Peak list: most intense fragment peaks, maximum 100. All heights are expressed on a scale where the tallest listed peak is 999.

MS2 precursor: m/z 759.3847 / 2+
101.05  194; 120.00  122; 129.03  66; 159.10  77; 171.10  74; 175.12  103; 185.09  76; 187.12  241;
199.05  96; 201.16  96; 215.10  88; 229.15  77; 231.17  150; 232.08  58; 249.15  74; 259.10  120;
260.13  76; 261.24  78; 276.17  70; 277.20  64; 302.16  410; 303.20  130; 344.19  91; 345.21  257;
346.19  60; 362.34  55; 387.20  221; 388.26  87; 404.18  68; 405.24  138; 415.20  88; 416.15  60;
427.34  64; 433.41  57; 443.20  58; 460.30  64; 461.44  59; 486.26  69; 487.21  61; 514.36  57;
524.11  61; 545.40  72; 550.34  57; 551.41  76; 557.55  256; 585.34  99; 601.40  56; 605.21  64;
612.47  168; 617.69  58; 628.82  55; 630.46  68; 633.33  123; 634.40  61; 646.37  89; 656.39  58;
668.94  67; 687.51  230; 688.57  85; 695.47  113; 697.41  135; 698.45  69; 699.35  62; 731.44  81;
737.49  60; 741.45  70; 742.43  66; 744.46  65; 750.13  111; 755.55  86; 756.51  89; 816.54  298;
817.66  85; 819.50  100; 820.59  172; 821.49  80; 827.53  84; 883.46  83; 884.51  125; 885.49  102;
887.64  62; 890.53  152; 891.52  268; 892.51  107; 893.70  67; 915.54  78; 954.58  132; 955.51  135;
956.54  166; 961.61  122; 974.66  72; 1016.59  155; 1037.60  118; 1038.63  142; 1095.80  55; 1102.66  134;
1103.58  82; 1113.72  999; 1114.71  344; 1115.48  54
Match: EFQPTVEGGLDGLR
Conf.: very strong, 99%
Modifications: none
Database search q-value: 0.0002
Organism: Toxoplasma gondii
Measured neutral mass: 1516.755 Da
Residues whose order the peaks leave open: E1-F2, G9-L10, G12-L13
Peak assignments:
y1+	175.12
a2+	249.15
b2-H2O+	259.10
b2+	277.20
y3+	345.21
b3-H2O+	387.20
b3+	405.24
y4+	460.30
y11++	557.55
b5-H2O+	585.34
y6-H2O+ or y12-H2O++	612.47
y6+	630.46
y7+	687.51
y7+ 13C	688.57
y8+	816.54
y8+ 13C	817.66
y9+	915.54
y10+	1016.59
y11+	1113.72
y11+ 13C	1114.71

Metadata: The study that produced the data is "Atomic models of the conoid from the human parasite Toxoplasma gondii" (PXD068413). The biological source of the sample is Toxoplasma gondii. Enzymatic digestion was performed using trypsin. Spectra from Orbitrap Eclipse. Fragment m/z values are accurate only to about 0.5.